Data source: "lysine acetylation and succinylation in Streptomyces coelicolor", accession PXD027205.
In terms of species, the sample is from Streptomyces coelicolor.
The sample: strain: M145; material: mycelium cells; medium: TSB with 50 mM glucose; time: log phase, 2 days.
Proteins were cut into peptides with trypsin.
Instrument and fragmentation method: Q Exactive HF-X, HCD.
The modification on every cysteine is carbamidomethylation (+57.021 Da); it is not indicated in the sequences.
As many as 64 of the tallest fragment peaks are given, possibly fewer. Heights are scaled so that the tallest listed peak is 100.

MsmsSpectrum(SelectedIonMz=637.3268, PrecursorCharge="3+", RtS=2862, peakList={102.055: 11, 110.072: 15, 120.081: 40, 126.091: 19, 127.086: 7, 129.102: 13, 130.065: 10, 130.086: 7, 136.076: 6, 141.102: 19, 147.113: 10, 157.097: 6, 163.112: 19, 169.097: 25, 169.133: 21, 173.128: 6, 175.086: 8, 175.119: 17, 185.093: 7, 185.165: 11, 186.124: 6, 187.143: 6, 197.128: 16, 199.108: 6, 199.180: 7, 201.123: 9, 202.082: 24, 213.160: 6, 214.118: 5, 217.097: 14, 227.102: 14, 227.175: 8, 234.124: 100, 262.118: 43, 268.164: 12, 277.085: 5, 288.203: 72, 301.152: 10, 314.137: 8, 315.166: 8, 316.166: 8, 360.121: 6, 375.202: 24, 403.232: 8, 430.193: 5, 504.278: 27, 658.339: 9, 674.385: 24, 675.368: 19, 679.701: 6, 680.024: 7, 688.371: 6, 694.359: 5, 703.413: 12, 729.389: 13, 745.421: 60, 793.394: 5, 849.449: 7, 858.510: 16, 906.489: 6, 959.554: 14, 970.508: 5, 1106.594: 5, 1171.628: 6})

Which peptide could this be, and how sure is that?
NFISNVEM[+15.9949]TLAK[+42.0106]TDLR
Confidence: 99%

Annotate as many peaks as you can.
175.119  y1 +R
288.203  y2 +L
403.232  y3 +D
504.278  y4 +T
674.385  y5 +K[+42.0106]
745.421  y6 +A
858.510  y7 +L
959.554  y8 +T
1106.594  y9 +M[+15.9949]
262.118  b2 +NF
375.202  b3 +I
1171.628  y10-CH4SO
234.124  a2
173.128  int(IS-CO)
186.124  int(NV-CO)
201.123  int(IS)
202.082  int(SN)
214.118  int(NV)
277.085  int(EM[+15.9949])
301.152  int(SNV)
315.166  int(ISN)
430.193  int(SNVE)
102.055  immonium E
120.081  immonium F
126.091  immonium K(ac)-NH3

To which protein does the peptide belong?
Phosphoenolpyruvate carboxylase (ppc, Q9RNU9), residues 790 to 805.

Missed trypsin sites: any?
No, none.

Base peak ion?
m/z 234.124 represents a2, namely the first 2 residues (NF), charge 1+, minus CO.